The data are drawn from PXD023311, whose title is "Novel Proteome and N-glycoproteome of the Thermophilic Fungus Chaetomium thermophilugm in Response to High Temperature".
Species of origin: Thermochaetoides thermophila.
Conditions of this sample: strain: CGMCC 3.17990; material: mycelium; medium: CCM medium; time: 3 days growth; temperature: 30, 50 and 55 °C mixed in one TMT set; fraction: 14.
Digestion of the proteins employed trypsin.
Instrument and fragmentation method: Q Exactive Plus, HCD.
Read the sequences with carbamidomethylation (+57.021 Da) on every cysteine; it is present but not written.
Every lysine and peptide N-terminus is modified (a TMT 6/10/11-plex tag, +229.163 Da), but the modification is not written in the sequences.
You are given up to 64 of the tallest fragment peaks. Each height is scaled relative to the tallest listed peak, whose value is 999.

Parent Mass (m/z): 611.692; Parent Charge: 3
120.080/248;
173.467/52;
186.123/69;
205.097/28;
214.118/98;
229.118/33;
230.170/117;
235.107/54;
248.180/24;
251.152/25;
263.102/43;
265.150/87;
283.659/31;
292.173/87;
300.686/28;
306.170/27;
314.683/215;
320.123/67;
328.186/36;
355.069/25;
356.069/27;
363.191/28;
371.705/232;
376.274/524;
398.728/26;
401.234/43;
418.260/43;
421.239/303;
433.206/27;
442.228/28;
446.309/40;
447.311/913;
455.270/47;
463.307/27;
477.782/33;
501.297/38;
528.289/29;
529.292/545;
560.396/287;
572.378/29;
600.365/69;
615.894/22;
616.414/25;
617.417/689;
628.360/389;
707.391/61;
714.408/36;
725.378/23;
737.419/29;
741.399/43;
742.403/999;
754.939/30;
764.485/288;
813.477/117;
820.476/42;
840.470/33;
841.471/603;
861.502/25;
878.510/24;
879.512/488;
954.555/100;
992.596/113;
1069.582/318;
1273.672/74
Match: GNQVNVIDFGLAK
Probability: 99%
PTMs: only the fixed ones; Formula: C77[13C]8H139N19[15N]2O23; Calculated monoisotopic mass: 1832.0562 Da; Protein: non-specific serine/threonine protein kinase (CTHT_0007940, G0RZX2); Protein positions: 153-165; Taxon: Chaetomium thermophilum
Labelled peaks: imm. F = 120.080 | internal VN-CO = 186.123 | internal FG = 205.097 | internal VN = 214.118 | internal ID = 229.118 | whole tag = 230.170 | internal DF-CO = 235.107 | internal DF = 263.102 | internal DFG = 320.123 | internal VID = 328.186 | y(1) = 376.274 | b(2) = 401.234 | internal IDFG = 433.206 | internal NVID = 442.228 | y(2) = 447.311 | a(3) = 501.297 | b(3) = 529.292 | y(3) = 560.396 | a(4) = 600.365 | y(4) = 617.417 | b(4) = 628.360 | a(5) = 714.408 | b(5)-NH3 = 725.378 | b(5) = 742.403 | y(5) = 764.485 | a(6) = 813.477 | b(6) = 841.471 | y(6)-H2O = 861.502 | y(6) = 879.512 | b(7) = 954.555 | y(7) = 992.596 | b(8) = 1069.582 | b(10) = 1273.672